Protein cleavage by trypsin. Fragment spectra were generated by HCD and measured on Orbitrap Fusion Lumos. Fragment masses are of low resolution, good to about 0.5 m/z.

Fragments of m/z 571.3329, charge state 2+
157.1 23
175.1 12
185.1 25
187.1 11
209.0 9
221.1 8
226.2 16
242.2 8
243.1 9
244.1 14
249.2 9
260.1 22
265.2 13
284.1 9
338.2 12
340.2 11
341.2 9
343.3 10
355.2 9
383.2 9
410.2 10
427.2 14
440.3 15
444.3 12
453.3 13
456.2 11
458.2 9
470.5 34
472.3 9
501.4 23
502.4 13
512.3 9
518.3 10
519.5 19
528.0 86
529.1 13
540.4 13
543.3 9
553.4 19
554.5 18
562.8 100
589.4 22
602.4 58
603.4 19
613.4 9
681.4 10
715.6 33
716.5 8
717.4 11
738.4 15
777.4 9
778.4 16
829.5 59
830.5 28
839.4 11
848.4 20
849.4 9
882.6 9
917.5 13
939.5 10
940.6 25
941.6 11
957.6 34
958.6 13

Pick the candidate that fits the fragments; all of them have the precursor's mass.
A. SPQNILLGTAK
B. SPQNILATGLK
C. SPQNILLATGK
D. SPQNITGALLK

Answer: D

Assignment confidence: near certain, 99%
Peak labels:
528.0: y10²⁺
829.5: y8
602.4: y6
470.5: y9-H2O²⁺
957.6: y9
715.6: y7
830.5: y8 isotope
185.1: b2
940.6: y9-NH3
501.4: y5
157.1: a2
260.1: y2
603.4: y6 isotope
427.2: b4
958.6: y9 isotope
444.3: y4
941.6: y9-NH3 isotope
681.4: b7-NH3
410.2: b4-NH3
882.6: b9
242.2: y2-H2O
716.5: y7 isotope